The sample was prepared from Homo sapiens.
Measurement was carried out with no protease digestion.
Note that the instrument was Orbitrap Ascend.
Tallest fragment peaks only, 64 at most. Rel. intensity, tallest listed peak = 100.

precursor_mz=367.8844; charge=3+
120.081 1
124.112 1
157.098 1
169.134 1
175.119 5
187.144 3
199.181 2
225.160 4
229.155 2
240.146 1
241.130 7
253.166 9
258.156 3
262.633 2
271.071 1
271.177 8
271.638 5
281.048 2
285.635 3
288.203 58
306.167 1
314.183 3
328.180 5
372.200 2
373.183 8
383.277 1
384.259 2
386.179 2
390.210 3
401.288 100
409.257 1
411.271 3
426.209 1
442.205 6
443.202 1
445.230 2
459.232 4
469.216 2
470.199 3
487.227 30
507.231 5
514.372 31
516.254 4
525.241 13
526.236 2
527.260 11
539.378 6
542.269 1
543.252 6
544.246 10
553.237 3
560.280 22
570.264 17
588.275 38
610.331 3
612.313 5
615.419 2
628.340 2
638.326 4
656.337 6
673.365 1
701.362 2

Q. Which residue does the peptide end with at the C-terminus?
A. Leucine or isoleucine (L/I)

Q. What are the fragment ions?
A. 240.15 = b2-H2O, 241.13 = b2-NH3, 258.16 = b2, 271.18 = y2-NH3, 285.64 = b5-H2O++, 288.20 = y2, 373.18 = b3, 383.28 = y3-H2O, 384.26 = y3-NH3, 386.18 = internal RDN, 401.29 = y3, 459.23 = a4, 469.22 = b4-H2O, 470.20 = b4-NH3, 487.23 = b4, 514.37 = y4, 560.28 = a5, 570.26 = b5-H2O, 588.28 = b5, 615.42 = y5, 673.37 = a6, 701.36 = b6

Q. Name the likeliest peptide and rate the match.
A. TRDNTLIRI, high

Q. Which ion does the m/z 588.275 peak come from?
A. m/z 588.275 represents b5, namely the first 5 residues (TRDNT), charge 1+.

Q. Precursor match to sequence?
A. Against the calculated m/z of 367.8840, the error is +1.1 ppm.